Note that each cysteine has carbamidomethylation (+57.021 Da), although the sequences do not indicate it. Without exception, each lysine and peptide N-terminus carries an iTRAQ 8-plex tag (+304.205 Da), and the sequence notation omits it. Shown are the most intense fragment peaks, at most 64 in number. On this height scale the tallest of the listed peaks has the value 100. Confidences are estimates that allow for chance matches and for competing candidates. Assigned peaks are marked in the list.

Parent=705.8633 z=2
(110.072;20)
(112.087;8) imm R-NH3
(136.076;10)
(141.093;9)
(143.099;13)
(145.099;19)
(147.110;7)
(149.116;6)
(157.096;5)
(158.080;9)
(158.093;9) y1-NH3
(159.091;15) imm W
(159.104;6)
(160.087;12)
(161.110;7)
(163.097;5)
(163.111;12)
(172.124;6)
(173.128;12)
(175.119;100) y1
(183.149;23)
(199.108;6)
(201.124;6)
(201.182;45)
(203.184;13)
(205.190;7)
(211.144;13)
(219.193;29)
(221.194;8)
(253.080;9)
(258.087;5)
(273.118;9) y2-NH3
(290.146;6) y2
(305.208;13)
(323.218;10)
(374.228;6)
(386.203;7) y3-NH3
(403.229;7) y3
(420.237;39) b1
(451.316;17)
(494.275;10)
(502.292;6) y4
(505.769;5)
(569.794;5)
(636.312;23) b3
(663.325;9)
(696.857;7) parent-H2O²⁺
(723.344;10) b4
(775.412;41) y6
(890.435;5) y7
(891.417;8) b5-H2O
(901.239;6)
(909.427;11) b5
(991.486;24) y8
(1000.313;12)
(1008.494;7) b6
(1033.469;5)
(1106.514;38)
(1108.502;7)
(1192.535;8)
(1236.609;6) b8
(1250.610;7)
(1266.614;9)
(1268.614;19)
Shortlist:
- DTDSWVLDR	0.99
Matched intensity: 41%; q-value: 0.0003

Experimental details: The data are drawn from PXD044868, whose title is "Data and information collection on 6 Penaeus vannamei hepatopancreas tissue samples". Sample: Penaeus vannamei. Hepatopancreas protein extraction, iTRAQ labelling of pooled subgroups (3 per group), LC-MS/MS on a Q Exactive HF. Conditions of this sample: material: hepatopancreas; treatment: white spot syndrome virus infection; time: 12 h post infection. enzyme=trypsin. Instrument used: Q Exactive HF.